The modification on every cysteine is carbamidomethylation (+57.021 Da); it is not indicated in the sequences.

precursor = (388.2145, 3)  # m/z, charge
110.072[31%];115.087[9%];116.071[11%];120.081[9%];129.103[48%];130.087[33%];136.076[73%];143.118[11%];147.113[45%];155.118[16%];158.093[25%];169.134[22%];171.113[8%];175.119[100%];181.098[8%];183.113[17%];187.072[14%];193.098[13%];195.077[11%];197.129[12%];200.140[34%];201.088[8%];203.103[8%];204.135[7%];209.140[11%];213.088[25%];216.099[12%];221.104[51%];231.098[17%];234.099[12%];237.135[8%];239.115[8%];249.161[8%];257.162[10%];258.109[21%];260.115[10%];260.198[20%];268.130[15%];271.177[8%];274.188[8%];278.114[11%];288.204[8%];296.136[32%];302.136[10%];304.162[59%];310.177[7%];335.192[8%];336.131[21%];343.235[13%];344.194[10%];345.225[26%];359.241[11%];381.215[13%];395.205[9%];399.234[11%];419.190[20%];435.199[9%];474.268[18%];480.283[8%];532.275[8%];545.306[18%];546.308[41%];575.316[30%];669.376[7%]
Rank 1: KTNMITEAVR
Estimated confidence: secure, 99%
Mods: none | Theoretical neutral mass: 1161.6176 Da | Matched intensity: 19% | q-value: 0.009 | Source protein: Urocanate reductase (HMPREF0397_1462, D5RE27) | Position in protein: 378-387 | Organism: Fusobacterium nucleatum | Neutral mass: 1161.622 Da | Residues the ladder does not order: K1-N3, M4-I5
Fragment matches: 158.09 [y1-NH3], 175.12 [y1], 257.16 [y2-NH3], 274.19 [y2], 344.19 [b3], 345.23 [y3], 474.27 [y4], 575.32 [y5]

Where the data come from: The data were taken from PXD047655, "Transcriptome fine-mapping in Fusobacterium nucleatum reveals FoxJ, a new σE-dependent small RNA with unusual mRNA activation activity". This sample is of Fusobacterium nucleatum subsp. nucleatum ATCC 23726 origin. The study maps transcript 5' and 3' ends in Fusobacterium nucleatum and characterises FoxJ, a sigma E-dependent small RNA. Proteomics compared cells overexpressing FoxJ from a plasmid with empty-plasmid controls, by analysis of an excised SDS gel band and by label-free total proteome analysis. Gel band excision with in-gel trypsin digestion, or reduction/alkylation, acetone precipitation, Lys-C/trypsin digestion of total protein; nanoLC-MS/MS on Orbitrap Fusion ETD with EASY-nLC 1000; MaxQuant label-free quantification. The sample: strain: ATCC 23726; material: cells; genome: NZ_CP028109.1. Protein digestion was performed with trypsin. The instrument was Orbitrap Fusion, and the fragmentation method was HCD.